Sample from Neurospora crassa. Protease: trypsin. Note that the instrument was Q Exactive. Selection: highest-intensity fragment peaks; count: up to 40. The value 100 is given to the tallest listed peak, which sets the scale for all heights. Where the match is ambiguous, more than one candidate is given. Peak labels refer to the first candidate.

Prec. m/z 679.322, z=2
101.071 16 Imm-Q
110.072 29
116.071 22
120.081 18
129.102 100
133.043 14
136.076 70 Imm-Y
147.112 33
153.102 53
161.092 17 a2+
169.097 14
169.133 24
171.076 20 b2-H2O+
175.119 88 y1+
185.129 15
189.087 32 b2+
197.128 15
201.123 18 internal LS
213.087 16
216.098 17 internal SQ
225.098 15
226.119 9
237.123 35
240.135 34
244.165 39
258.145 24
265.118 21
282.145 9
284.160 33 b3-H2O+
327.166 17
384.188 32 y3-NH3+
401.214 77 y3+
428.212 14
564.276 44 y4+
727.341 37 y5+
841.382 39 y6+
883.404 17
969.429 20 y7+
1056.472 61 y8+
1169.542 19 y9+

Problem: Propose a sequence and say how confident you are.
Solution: STLSQNYYPER
ID confidence: confident
Not ruled out: none